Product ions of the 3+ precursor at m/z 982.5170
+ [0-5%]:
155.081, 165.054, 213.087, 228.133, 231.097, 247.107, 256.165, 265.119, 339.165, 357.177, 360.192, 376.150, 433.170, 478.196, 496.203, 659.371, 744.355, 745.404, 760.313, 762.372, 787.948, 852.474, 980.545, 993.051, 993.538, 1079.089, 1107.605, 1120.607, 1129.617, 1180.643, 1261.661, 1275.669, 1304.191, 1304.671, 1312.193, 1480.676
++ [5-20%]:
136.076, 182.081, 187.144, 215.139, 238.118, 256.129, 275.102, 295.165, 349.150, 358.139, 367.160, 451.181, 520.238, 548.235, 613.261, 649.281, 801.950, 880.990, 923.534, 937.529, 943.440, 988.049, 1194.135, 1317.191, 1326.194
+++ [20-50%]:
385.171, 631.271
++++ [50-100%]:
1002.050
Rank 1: EVVPRPRPGVTEATITGLEPGTEYTIY
Posterior probability: 0.99
Mods: none
Backbone bonds with an ion: 13 of 26
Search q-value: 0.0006
Species: Mus musculus
Measured neutral mass: 2944.529 Da
Cleavage: one end was not made by the enzyme
Residues the ladder does not order: E1-E12, A13-T14, P20-G21
Explained peaks: 136.076 -> immonium Y | 155.081 -> internal PG | 182.081 -> y1 | 187.144 -> internal TI-28 | 213.087 -> internal TE-18 | 215.139 -> internal TI | 231.097 -> internal TE | 238.118 -> internal PGT-18 | 247.107 -> internal YT-18 | 256.129 -> internal PGT | 265.119 -> internal YT | 295.165 -> y2 | 385.171 -> internal EPGT | 451.181 -> internal GTEY | 548.235 -> internal PGTEY | 649.281 -> internal PGTEYT | 659.371 -> b12^2+ | 745.404 -> b14^2+ | 801.950 -> b15^2+ | 852.474 -> b16^2+ | 880.990 -> b17^2+ | 937.529 -> b18^2+ | 943.440 -> y8 | 993.051 -> b19-18^2+ | 993.538 -> b19-17^2+ | 1002.050 -> b19^2+ | 1079.089 -> b21^2+ | 1120.607 -> b22-18^2+ | 1129.617 -> b22^2+ | 1194.135 -> b23^2+ | 1275.669 -> b24^2+ | 1317.191 -> b25-18^2+ | 1326.194 -> b25^2+

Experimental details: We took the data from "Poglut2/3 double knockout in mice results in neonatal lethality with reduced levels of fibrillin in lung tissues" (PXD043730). The specimen is from Mus musculus. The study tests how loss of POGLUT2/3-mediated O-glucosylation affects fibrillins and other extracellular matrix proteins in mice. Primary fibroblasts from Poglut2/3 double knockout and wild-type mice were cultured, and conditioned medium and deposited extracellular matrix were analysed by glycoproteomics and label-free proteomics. Proteolysis was carried out with trypsin. The peptide ions were fragmented by HCD; the mass spectrometer was Q Exactive.